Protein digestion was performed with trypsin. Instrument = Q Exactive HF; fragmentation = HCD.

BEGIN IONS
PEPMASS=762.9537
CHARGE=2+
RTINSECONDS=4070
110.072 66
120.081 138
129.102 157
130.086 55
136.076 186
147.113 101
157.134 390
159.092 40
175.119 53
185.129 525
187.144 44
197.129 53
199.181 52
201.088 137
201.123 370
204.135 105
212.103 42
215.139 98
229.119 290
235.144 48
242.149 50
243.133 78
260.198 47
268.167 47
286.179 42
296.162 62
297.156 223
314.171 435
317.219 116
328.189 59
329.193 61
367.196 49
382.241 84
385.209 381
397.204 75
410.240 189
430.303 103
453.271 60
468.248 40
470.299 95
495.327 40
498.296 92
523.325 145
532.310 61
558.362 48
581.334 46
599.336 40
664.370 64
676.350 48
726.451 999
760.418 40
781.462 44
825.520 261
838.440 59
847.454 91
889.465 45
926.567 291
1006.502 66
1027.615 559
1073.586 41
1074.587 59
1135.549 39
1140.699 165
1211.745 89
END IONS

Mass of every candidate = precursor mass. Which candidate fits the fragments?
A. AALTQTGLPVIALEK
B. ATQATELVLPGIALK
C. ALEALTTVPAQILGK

C. Matched b and y ions: 2 for A, 2 for B and 16 for C.

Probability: 99%
Marked peaks: y1-H2O at 129.102, y1-NH3 at 130.086, y1 at 147.113, a2 at 157.134, b2 at 185.129, int. LT-CO at 187.144, int. VP at 197.129, int. EA at 201.088, int. TV at 201.123, y2 at 204.135, int. LT at 215.139, int. QI at 242.149, int. LE at 243.133, int. VPA at 268.167, a3 at 286.179, b3-H2O at 296.162, int. PAQ at 297.156, b3 at 314.171, y3 at 317.219, b4-H2O at 367.196, b4 at 385.209, int. PAQI at 410.240, y4 at 430.303, a5 at 470.299, b5 at 498.296, int. PAQIL at 523.325, y5 at 558.362, b6-H2O at 581.334, b6 at 599.336, y7 at 726.451, y8 at 825.520, y9 at 926.567, y10 at 1027.615, y11 at 1140.699, y12 at 1211.745